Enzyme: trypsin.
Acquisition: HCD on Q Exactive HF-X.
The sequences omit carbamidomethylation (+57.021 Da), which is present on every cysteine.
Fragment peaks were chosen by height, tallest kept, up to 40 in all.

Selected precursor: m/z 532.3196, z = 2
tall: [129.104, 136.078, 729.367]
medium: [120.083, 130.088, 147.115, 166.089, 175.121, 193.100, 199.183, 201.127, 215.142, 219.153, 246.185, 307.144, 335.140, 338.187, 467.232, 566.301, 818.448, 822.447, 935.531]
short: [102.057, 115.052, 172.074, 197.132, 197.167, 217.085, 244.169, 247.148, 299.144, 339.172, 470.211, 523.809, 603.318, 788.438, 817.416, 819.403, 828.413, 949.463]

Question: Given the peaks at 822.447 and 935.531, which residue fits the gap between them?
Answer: Subtraction gives 113.084, which matches the residue mass of leucine or isoleucine (L/I) (113.084).

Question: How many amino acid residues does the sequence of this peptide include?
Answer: Number of residues: 9.

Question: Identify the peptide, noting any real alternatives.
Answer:
* KLGYNLEVK (99%)

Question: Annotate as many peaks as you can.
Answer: 102.06 (immonium E), 129.10 (y1-H2O), 130.09 (y1-NH3), 136.08 (immonium Y), 147.12 (y1), 246.19 (y2), 523.81 (parent-NH3^2), 818.45 (b7), 822.45 (y7), 935.53 (y8)
Apparently also in the isolation window: GGGYYVEYR (2+, m/z 532.25): 115.05 (b2), 172.07 (b3), 175.12 (y1), 335.14 (b4), 338.19 (y2), 467.23 (y3), 566.30 (y4), 729.37 (y5)